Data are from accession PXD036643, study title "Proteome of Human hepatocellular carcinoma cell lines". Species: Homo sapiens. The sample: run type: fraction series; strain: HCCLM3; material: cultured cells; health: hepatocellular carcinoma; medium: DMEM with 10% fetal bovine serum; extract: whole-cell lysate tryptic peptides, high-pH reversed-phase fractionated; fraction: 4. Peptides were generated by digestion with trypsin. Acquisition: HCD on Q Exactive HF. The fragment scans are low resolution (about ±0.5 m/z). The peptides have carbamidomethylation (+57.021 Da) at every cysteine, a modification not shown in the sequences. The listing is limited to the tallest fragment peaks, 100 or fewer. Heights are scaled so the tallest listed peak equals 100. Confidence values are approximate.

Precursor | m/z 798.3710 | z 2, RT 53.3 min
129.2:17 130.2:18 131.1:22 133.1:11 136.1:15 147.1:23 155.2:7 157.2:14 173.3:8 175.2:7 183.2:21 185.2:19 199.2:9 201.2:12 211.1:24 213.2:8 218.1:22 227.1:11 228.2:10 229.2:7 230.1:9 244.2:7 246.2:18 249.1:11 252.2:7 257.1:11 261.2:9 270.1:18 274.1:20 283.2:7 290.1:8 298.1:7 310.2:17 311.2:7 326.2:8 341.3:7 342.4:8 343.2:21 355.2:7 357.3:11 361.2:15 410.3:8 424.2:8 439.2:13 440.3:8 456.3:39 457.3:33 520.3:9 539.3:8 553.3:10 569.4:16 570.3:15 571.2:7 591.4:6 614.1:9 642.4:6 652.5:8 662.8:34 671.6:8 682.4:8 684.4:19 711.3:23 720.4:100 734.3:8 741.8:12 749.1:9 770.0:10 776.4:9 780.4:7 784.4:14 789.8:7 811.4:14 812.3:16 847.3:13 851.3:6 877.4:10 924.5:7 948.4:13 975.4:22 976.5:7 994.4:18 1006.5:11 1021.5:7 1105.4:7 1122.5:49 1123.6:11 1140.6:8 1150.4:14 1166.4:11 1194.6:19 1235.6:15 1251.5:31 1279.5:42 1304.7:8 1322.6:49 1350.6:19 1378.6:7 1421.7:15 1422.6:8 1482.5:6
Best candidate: LCSLFYTNEEVAK + a sodium ion in place of a proton (+21.982 Da) (site open)
How sure: good, 90%
Close rivals: none
Source protein: Matrin-3 (MATR3, P43243); Location: 805-817; Organism: Homo sapiens; Measured neutral mass: 1594.727 Da
Marked peaks: Imm-Y (136.1); y1 (147.1); y2 (218.1); a2 (246.2); b2 (274.1); b3-H2O (343.2); b3 (361.2); b4-H2O (456.3); y6 (711.3); y12 2+ (741.8); b6 (784.4); y7 (812.3); y8 (975.4); y8 13C (976.5); y9-NH3 (1105.4); y9 (1122.5); y9 13C (1123.6); b9 (1150.4); y10 (1235.6); a10 (1251.5); b10 (1279.5); y11 (1322.6); b11 (1378.6); y12 (1482.5)